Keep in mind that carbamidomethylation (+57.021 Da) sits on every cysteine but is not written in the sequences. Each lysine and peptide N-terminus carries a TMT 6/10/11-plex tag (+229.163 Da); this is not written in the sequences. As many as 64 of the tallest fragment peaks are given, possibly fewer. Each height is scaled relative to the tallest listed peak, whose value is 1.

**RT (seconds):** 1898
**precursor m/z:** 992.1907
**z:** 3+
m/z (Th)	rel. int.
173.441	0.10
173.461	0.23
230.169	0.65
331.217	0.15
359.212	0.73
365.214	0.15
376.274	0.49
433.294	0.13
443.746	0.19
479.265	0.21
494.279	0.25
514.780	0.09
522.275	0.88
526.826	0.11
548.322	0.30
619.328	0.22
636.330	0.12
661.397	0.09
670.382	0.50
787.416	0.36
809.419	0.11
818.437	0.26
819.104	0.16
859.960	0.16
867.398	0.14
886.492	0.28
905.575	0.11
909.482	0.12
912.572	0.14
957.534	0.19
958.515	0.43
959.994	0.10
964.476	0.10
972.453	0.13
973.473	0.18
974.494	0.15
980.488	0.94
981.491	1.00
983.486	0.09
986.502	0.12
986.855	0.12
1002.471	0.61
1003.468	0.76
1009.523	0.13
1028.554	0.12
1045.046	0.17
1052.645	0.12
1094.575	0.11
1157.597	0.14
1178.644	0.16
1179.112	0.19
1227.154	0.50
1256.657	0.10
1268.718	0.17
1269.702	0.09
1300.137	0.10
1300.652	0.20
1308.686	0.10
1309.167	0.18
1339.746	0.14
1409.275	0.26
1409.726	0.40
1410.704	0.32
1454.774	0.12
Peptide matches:
#1 EYPPAVAAEVTYDASEFKGDK (prob. 0.99)
Monoisotopic mass: 2973.5580 Da | Mass error: -2.6 ppm | Share of listed intensity explained: 51% | Bond coverage: 17 of 20 | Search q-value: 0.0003 | Precursor neutral mass: 2973.550 Da | Stretches of unproven order: P4-A5, S15-E16, G19-D20
Peak annotations: 230.17: cleaved tag, 331.22: a1, 359.21: b1, 365.21: internal PPAV, 376.27: y1, 494.28: a2, 522.28: b2, 526.83: y5++, 548.32: y3, 619.33: b3, 670.38: y8++, 787.42: b5, 809.42: y10++, 818.44: y19+++, 859.96: y11++, 886.49: b6, 905.58: y4, 909.48: y12++, 957.53: b7, 986.50: p-NH3+++, 1009.52: y14++, 1028.55: b8, 1045.05: y15++, 1052.65: y5, 1094.58: y16++, 1157.60: b9, 1178.64: y18++, 1227.15: y19++, 1256.66: b10, 1268.72: y7, 1300.14: b20++, 1308.69: y20++, 1339.75: y8, 1454.77: y9

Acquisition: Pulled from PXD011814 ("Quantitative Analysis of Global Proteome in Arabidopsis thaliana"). Material from Arabidopsis thaliana was analysed. Sample conditions: material: seedling. enzyme=trypsin. Precursors were fragmented using HCD; instrument: Q Exactive.